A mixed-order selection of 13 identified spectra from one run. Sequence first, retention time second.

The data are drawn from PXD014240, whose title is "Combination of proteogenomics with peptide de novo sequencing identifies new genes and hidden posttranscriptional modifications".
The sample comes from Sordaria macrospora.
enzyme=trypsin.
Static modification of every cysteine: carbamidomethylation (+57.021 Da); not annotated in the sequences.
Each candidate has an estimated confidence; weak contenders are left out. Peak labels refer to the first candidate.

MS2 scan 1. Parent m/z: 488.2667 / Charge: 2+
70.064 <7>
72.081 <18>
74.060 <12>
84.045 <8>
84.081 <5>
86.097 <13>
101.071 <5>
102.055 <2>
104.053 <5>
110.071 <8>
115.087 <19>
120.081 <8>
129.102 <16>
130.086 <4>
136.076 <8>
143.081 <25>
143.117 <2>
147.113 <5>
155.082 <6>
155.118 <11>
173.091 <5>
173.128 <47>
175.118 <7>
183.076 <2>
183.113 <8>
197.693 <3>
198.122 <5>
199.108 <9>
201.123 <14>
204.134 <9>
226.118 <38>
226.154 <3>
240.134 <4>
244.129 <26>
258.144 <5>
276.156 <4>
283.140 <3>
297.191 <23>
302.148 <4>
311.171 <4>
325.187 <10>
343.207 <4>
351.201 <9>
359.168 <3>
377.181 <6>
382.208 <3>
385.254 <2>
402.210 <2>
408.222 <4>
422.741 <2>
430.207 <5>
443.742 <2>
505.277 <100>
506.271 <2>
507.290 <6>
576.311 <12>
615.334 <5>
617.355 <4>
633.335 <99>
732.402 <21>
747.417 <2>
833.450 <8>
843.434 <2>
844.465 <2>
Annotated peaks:
70.064,imm. P
72.081,imm. V
74.060,imm. T
84.081,imm. K-NH3
115.087,a2+
120.081,imm. F
129.102,y1-H2O+
130.086,y1-NH3+
143.081,b2+
147.113,y1+
155.082,int. PG
173.091,int. AT
173.128,int. TV-CO
183.113,int. TV-H2O
201.123,int. TV
204.134,y2+
226.118,b3-H2O+
240.134,int. TVG-H2O
244.129,b3+
258.144,int. TVG
283.140,int. GAPG
302.148,int. PGF
325.187,b4-H2O+
351.201,y3+
359.168,int. PGFG
382.208,b5-H2O+
408.222,y4+
443.742,y10-H2O++
505.277,y5+
576.311,y6+
633.335,y7+
732.402,y8+
833.450,y9+
Top candidate: AATVGAPGFGK
Match confidence: 99%
tR = 24.0 min

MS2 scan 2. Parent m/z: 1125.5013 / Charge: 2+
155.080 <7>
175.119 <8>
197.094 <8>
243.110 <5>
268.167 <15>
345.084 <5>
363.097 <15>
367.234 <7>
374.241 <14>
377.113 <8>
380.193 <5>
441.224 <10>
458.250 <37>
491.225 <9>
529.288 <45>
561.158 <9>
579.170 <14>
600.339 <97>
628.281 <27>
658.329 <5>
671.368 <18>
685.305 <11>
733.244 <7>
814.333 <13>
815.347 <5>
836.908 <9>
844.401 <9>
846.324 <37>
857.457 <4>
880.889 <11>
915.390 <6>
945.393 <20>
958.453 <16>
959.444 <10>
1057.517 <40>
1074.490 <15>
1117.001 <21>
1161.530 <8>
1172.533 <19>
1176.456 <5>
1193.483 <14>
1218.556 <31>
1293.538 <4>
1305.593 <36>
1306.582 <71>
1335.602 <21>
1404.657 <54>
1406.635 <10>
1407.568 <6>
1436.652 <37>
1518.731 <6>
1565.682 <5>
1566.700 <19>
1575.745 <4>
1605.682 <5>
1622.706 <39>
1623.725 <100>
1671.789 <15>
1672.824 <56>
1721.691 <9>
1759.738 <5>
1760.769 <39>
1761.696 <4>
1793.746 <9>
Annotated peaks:
175.119,y1+
441.224,y3-NH3+
458.250,y3+
491.225,b4+
529.288,y4+
628.281,b5+
658.329,y5+
685.305,b6+
814.333,b7+
844.401,y6+
915.390,b8+
945.393,b16++
958.453,y7+
1057.517,y8+
1117.001,precursor-NH3++
1172.533,y9+
1176.456,b10-NH3+
1193.483,b10+
1335.602,y10+
1436.652,y11+
1565.682,y12+
1605.682,y13-NH3+
1622.706,y13+
1721.691,b14+
Top candidate: FTNQHGETYDVNWEAPWR
Match confidence: 99%
Another precursor seems to contribute: TDCSDPGIVSGSGCWAPEGGIK/2 at m/z 1125.49, with y4+ 374.241, b3+ 377.113, b5+ 579.170, y7+ 671.368, b7+ 733.244, b8+ 846.324, y11+ 1161.530, y12+ 1218.556, y14+ 1404.657
tR = 55.7 min

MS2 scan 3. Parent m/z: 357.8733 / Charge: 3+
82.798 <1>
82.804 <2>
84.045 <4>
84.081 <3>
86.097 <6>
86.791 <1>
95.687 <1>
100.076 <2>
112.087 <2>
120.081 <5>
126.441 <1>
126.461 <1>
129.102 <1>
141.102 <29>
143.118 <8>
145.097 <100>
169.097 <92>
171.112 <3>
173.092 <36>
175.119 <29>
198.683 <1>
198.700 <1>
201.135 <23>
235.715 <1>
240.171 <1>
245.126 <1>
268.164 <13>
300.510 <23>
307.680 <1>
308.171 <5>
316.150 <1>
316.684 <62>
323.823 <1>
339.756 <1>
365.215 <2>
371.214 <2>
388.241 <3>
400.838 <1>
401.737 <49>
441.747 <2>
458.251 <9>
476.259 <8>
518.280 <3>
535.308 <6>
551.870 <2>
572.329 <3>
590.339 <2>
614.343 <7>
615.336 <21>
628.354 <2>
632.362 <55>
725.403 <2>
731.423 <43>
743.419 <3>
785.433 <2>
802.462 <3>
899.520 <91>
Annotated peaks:
112.087,imm. R-NH3
120.081,imm. F
141.102,int. AP-CO
143.118,int. AV-CO
145.097,a2+
169.097,int. AP
171.112,int. AV
173.092,b2+
175.119,y1+
245.126,int. PF
268.164,int. PAV
300.510,y8+++
308.171,y5-NH3++
316.684,y5++
365.215,int. PAVP
371.214,y3-NH3+
388.241,y3+
401.737,y7++
441.747,y8-NH3++
458.251,int. PFGR
518.280,y4-NH3+
535.308,y4+
615.336,y5-NH3+
632.362,y5+
731.423,y6+
785.433,y7-NH3+
802.462,y7+
899.520,y8+
Top candidate: TAPAVPFGRR
Match confidence: 99%
tR = 20.5 min

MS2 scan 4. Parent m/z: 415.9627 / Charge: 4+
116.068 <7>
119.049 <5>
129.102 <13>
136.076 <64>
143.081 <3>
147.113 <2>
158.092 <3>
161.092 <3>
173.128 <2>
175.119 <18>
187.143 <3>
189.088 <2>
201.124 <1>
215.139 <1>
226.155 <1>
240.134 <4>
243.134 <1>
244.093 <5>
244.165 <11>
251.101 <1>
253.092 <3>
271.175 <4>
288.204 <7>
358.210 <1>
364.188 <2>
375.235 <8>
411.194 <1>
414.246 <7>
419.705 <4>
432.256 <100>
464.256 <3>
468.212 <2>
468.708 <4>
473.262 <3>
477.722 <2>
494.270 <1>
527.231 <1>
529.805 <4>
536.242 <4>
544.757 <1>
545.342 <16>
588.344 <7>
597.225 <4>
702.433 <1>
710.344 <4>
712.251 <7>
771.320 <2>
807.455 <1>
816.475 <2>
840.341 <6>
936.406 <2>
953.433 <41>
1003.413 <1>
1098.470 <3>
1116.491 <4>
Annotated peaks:
136.076,imm. Y
158.092,y1-NH3+
173.128,int. SL-CO
175.119,y1+
201.124,int. SL
244.093,int. DQ
253.092,int. DH
271.175,y2-NH3+
288.204,y2+
358.210,y3-NH3+
375.235,y3+
411.194,b7-NH3++
414.246,y4-H2O+
419.705,b7++
432.256,y4+
468.212,b8-H2O++
468.708,b8-NH3++
494.270,b4+
545.342,y5+
710.344,b6+
936.406,b8-NH3+
953.433,b8+
1098.470,b9-H2O+
1116.491,b9+
Top candidate: LKDHTDQDYLGSLR
Match confidence: 98%
tR = 26.0 min

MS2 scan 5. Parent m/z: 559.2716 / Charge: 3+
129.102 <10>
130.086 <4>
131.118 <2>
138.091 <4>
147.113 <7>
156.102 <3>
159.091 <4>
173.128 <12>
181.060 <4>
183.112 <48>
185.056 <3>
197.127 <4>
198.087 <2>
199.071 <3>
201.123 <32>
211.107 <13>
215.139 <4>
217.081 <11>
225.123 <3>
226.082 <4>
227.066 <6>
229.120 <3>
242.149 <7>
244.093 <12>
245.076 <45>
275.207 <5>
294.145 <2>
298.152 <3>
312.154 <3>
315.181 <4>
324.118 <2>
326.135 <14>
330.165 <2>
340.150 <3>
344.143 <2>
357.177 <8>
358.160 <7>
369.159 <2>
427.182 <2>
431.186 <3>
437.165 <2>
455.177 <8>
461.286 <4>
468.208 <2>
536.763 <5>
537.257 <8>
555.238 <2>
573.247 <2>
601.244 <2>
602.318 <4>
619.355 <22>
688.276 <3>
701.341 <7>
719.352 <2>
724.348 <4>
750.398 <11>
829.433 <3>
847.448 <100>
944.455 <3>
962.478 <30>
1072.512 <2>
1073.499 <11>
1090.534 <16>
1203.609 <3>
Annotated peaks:
129.102,y1-H2O+
130.086,y1-NH3+
147.113,y1+
159.091,imm. W
201.123,a2+
211.107,b2-H2O+
217.081,int. DE-CO
227.066,int. DE-H2O
229.120,b2+
242.149,int. IQ
244.093,int. QD
245.076,int. DE
275.207,y2+
315.181,int. WK
326.135,b3-H2O+
340.150,int. DEI-H2O
344.143,b3+
357.177,int. IQD
358.160,int. DEI
455.177,b4-H2O+
461.286,y3+
536.763,y9-H2O++
537.257,y9-NH3++
573.247,int. PMGTW
602.318,y10++
619.355,y5+
701.341,int. PMGTWK
724.348,y12++
750.398,y6+
829.433,y7-H2O+
847.448,y7+
962.478,y8+
1073.499,y9-NH3+
1090.534,y9+
1203.609,y10+
Top candidate: EVDEIQDPMGTWKK
Match confidence: 99%
tR = 42.9 min

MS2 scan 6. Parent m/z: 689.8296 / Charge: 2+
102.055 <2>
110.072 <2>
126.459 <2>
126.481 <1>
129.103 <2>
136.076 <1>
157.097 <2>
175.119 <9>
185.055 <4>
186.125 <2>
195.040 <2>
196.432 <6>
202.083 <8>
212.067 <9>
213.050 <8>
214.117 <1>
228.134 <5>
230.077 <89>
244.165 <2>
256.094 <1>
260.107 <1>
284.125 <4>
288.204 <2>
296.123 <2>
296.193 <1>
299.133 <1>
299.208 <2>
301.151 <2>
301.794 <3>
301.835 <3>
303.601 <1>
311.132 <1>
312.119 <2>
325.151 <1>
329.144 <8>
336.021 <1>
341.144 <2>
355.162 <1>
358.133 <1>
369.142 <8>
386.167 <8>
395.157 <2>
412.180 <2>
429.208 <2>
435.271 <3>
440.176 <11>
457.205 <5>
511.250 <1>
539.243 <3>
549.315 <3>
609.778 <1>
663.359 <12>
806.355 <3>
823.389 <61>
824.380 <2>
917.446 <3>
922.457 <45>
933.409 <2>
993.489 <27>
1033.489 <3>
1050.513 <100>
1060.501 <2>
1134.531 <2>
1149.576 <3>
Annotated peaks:
129.103,int. VG-CO
157.097,int. VG
175.119,y1+
186.125,int. NV-CO
202.083,a2+
212.067,b2-H2O+
213.050,b2-NH3+
214.117,int. NV
228.134,int. VGA
230.077,b2+
260.107,int. VC
288.204,y2+
301.151,a3+
311.132,b3-H2O+
312.119,b3-NH3+
329.144,b3+
369.142,b4-NH3+
386.167,b4+
429.208,a5+
435.271,y3+
440.176,b5-NH3+
457.205,b5+
539.243,b6-NH3+
549.315,y4+
663.359,y5+
806.355,y6-NH3+
823.389,y6+
922.457,y7+
993.489,y8+
1033.489,y9-NH3+
1050.513,y9+
1149.576,y10+
Top candidate: DNVGAVCNNFLR
Match confidence: 99%
tR = 48.0 min

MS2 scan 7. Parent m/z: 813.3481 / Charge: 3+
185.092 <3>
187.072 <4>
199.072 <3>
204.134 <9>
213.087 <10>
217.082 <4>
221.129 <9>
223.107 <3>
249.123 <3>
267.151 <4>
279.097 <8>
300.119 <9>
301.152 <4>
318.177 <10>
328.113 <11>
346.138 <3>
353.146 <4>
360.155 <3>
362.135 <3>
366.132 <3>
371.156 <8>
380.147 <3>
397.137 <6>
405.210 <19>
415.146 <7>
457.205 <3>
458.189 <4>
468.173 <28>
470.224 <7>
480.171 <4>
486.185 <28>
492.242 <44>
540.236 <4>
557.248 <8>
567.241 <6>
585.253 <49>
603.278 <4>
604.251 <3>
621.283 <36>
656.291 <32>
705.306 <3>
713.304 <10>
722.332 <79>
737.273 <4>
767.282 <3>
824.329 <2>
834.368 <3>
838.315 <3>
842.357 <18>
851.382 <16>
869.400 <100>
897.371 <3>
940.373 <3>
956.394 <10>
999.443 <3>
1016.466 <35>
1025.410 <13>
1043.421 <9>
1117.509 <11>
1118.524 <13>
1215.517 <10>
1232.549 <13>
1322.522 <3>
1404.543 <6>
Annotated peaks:
185.092,a2+
187.072,int. GE
199.072,int. DT-H2O
204.134,y2+
213.087,b2+
217.082,int. DT
221.129,int. TF-CO
249.123,int. TF
279.097,int. YD
300.119,a3+
301.152,y3-NH3+
318.177,y3+
328.113,b3+
346.138,int. SSNG
362.135,int. YDT-H2O
366.132,int. SYD
371.156,int. PDSA
380.147,int. YDT
397.137,b4-H2O+
405.210,y4+
415.146,b4+
458.189,a5+
468.173,b5-H2O+
470.224,int. PDSAV
486.185,b5+
492.242,y5+
567.241,b6-H2O+
585.253,b6+
603.278,y6-H2O+
604.251,y6-NH3+
621.283,y6+
656.291,b7+
705.306,y7-NH3+
713.304,b8+
722.332,y7+
824.329,b9-H2O+
842.357,b9+
851.382,y8-H2O+
869.400,y8+
956.394,b11+
999.443,y9-NH3+
1016.466,y9+
1025.410,b12-H2O+
1043.421,b12+
1117.509,y10+
1215.517,y11-NH3+
1232.549,y11+
1404.543,b15-H2O+
Top candidate: DPDSAVAGEGGSYDTFFTESSNGK
Match confidence: 99%
tR = 63.8 min

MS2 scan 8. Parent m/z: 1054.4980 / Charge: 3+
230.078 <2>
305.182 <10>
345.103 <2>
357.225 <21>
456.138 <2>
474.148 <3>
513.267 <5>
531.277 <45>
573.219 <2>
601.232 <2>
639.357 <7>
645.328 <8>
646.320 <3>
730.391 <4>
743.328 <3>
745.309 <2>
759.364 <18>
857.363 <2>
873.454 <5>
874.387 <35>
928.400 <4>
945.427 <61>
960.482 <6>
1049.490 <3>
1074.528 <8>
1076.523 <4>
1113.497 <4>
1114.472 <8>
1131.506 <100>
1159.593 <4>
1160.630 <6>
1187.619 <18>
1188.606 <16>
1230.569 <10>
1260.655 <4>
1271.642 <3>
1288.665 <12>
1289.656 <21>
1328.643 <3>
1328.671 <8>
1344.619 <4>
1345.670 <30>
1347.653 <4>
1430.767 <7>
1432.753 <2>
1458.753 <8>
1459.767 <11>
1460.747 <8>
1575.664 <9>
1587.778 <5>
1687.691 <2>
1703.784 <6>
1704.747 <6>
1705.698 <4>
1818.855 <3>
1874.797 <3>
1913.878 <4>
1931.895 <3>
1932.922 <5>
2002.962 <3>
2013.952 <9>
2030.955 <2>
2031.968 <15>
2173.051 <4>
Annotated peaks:
230.078,int. DN
305.182,y3+
345.103,int. DDN
357.225,b3+
474.148,int. EDDN
513.267,y5-H2O+
531.277,y5+
639.357,b6+
645.328,y6+
759.364,y7+
857.363,y8-NH3+
873.454,b8+
874.387,y8+
928.400,y9-NH3+
945.427,y9+
960.482,b9+
1074.528,b10+
1113.497,y10-H2O+
1114.472,y10-NH3+
1131.506,y10+
1187.619,b11+
1230.569,y11+
1271.642,b12-NH3+
1288.665,b12+
1328.671,b13-NH3+
1344.619,y12+
1345.670,b13+
1430.767,a14+
1458.753,b14+
1459.767,b14+ M+1
1913.878,b18-H2O+
1931.895,b18+
2013.952,b19-NH3+
2030.955,b19+
Top candidate: SLRPGQSFSNLTGIEDDNVWADNNPEGTK
Match confidence: 99%
tR = 63.3 min

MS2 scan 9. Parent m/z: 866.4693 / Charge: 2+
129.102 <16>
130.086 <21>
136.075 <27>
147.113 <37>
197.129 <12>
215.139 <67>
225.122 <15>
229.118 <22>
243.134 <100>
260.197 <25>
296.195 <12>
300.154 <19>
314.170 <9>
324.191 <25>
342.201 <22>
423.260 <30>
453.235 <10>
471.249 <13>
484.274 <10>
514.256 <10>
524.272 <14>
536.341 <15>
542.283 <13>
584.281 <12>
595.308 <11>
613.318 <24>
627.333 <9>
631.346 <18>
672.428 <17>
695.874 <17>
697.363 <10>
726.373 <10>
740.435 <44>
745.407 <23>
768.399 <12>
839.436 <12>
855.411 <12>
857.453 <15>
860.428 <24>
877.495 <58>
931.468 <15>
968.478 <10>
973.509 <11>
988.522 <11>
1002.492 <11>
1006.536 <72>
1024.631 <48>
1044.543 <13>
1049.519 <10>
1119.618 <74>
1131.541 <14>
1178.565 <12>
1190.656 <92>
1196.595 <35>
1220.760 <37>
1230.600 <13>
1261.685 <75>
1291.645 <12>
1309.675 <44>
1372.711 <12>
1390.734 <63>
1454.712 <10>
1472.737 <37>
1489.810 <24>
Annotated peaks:
129.102,y1-H2O+
130.086,y1-NH3+
136.075,imm. Y
147.113,y1+
215.139,a2+
225.122,b2-H2O+
229.118,int. VE
243.134,b2+
260.197,y2+
300.154,int. VEA
314.170,int. AIE
324.191,b3-H2O+
342.201,b3+
423.260,y3+
453.235,b4-H2O+
471.249,b4+
524.272,b5-H2O+
536.341,y4+
542.283,b5+
595.308,b6-H2O+
613.318,b6+
631.346,y11++
695.874,y12++
740.435,y6+
745.407,y13++
857.453,precursor-H2O++
877.495,y7+
988.522,y8-H2O+
1006.536,y8+
1049.519,b10+
1119.618,y9+
1190.656,y10+
1196.595,b11+
1261.685,y11+
1309.675,b12+
1372.711,y12-H2O+
1390.734,y12+
1454.712,b13-H2O+
1472.737,b13+
1489.810,y13+
Top candidate: ELVEAAIEHGFIYIK
Match confidence: 99%
tR = 71.8 min

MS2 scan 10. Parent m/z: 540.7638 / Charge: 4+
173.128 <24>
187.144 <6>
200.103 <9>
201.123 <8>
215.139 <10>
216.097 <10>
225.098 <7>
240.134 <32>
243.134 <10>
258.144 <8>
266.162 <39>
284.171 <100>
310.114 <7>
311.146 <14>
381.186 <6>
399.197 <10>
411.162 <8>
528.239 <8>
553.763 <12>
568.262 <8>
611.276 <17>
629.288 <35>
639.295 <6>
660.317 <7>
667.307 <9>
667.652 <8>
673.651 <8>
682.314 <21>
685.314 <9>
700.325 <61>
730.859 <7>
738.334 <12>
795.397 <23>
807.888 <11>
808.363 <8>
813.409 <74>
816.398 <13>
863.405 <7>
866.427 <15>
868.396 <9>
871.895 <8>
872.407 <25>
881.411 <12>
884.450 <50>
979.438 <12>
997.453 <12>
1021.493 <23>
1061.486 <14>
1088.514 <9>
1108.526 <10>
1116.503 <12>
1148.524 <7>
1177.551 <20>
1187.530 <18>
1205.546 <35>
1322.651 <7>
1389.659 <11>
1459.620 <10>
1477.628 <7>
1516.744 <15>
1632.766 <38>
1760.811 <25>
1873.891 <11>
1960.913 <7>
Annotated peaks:
173.128,int. SL-CO
187.144,int. TL-CO
200.103,b3+
201.123,int. SL
215.139,int. TL
216.097,int. AGS
225.098,int. SH
240.134,int. GSL-H2O
243.134,int. LE
258.144,int. GSL
266.162,y2-H2O+
284.171,y2+
310.114,int. DGH
381.186,y3-H2O+
399.197,y3+
411.162,int. DGHT
528.239,y4+
611.276,y5-H2O+
629.288,y5+
682.314,y6-H2O+
700.325,y6+
730.859,b15++
795.397,y7-H2O+
807.888,b17-H2O++
813.409,y7+
816.398,y15++
866.427,y8-H2O+
871.895,y16-H2O++
872.407,b18-H2O++
881.411,b18++
884.450,y8+
1021.493,y9+
1108.526,y10+
1322.651,y12+
1516.744,y14+
1632.766,b17+
1760.811,y16+
1873.891,y17+
1960.913,y18+
Top candidate: AAGSLEDGHTLSHALATEDHK
Match confidence: 99%
tR = 23.5 min

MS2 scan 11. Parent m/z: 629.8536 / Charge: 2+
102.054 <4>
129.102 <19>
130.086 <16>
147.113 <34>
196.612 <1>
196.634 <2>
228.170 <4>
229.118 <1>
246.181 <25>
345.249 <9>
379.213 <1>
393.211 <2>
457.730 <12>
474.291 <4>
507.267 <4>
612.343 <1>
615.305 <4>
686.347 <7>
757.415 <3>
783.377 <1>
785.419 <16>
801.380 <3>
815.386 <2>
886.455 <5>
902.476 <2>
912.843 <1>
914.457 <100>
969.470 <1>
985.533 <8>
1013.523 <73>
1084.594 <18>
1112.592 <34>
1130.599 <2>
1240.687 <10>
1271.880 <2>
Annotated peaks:
102.054,imm. E
129.102,y1-H2O+
130.086,y1-NH3+
147.113,y1+
228.170,y2-H2O+
229.118,int. VE
246.181,y2+
345.249,y3+
393.211,b7++
457.730,b8++
474.291,y4+
507.267,b9++
615.305,b5+
686.347,b6+
757.415,a7+
785.419,b7+
902.476,y8+
914.457,b8+
985.533,a9+
1013.523,b9+
1084.594,a10+
1112.592,b10+
Top candidate: LSREEAVEVVK
Match confidence: 99%
tR = 19.3 min

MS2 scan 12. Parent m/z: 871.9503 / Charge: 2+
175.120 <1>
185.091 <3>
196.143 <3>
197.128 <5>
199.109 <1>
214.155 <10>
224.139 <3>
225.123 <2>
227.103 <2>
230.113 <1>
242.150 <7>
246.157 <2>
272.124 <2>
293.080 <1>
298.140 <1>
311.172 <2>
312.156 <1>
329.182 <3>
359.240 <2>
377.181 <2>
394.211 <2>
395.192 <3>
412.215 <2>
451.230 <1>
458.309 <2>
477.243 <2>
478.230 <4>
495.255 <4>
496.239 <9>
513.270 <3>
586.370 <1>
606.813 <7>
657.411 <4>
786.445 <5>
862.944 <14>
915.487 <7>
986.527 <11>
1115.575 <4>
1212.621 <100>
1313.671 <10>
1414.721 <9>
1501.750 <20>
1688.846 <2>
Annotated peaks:
175.120,y1+
199.109,int. TP
214.155,a2+
224.139,b2-H2O+
225.123,b2-NH3+
227.103,int. PE
242.150,b2+
246.157,y2+
298.140,int. PEA
311.172,b3-H2O+
312.156,b3-NH3+
329.182,b3+
359.240,y3+
412.215,b4-H2O+
458.309,y4+
513.270,b5-H2O+
586.370,y5+
606.813,y11++
657.411,y6+
786.445,y7+
862.944,precursor-H2O++
915.487,y8+
986.527,y9+
1115.575,y10+
1212.621,y11+
1313.671,y12+
1414.721,y13+
1501.750,y14+
Top candidate: QLSTTPEAEEAQVLAR
Match confidence: 99%
tR = 46.2 min

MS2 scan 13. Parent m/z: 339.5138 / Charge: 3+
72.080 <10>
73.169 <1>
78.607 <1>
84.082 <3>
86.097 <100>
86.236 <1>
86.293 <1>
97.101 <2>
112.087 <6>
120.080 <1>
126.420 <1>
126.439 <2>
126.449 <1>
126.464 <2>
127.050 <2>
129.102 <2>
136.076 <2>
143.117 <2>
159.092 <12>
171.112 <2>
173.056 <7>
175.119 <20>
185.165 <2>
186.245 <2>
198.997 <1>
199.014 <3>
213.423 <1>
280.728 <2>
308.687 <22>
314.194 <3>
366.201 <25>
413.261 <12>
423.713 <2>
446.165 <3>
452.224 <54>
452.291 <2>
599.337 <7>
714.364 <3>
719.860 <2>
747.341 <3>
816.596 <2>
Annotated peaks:
72.080,imm. V
86.097,imm. L/I
112.087,imm. R-NH3
143.117,a2+
159.092,imm. W
171.112,b2+
173.056,int. GD
175.119,y1+
308.687,y4++
314.194,y2-NH3+
366.201,y5++
413.261,y3-NH3+
423.713,y6++
452.224,y7++
599.337,y4-NH3+
714.364,y5-NH3+
Top candidate: LGDDWVRR
Match confidence: 99%
tR = 21.6 min